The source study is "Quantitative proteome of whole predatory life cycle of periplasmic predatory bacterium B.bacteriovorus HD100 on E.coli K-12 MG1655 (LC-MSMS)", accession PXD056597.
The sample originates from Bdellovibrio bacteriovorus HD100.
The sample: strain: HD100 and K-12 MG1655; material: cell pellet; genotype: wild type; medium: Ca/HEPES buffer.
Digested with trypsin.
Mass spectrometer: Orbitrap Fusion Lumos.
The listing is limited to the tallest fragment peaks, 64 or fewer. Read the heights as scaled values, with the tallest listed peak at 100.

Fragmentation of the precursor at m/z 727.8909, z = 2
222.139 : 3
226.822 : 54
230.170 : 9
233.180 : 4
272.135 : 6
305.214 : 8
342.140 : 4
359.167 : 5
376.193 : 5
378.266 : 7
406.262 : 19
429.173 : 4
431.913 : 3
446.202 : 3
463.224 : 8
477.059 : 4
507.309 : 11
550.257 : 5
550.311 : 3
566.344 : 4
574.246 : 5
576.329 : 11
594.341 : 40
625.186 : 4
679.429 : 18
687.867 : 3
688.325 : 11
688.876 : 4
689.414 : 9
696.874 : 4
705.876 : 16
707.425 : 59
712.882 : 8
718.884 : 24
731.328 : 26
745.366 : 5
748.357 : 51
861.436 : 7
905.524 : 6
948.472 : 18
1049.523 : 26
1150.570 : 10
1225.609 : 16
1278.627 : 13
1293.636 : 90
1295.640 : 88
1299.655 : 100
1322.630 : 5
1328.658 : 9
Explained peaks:
376.193 y3 +SNR
463.224 y4 +S
550.257 y5 +S
748.357 y7 +PT
861.436 y8 +I
948.472 y9 +S
1049.523 y10 +T
406.262 b1 +(+304.21)-T
507.309 b2 +T
594.341 b3 +S
707.425 b4 +I
905.524 b6 +PT
272.135 y2-NH3
359.167 y3-NH3
446.202 y4-NH3
731.328 y7-NH3
576.329 b3-H2O
689.414 b4-H2O
378.266 a1
566.344 a3
679.429 a4
718.884 parent-H2O^2
574.246 int. PTSSSN
305.214 cleaved tag
Peptide candidates:
#1 (+304.21)-TTSIPTSSSNR, probability 0.99
Modified residues: a TMTpro tag on the N-terminus
Molecular formula: C53[13C]7H104N16[15N]2O23
Monoisotopic mass: 1453.7697 Da
Cleavages seen: 7 of 10
Taxon: Bdellovibrio bacteriovorus